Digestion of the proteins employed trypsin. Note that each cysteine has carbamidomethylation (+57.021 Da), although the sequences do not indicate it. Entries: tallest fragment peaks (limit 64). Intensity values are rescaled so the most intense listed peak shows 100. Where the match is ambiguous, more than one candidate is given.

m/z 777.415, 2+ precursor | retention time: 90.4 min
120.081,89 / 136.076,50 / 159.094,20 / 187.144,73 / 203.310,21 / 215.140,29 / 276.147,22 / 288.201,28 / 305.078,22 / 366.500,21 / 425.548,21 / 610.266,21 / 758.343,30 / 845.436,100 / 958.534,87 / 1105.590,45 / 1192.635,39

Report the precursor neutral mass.
A neutral mass of 1552.815 Da follows from (m/z − 1.00728) × 2.

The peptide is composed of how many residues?
Residue count: 13.

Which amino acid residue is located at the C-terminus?
R = arginine.

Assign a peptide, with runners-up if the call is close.
TLFSFLGEIEELR
Match confidence: very high, 99%

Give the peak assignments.
y2 288.201
y7 845.436
y8 958.534
y9 1105.590
y10 1192.635
b2 215.140
a2 187.144
imm(F) 120.081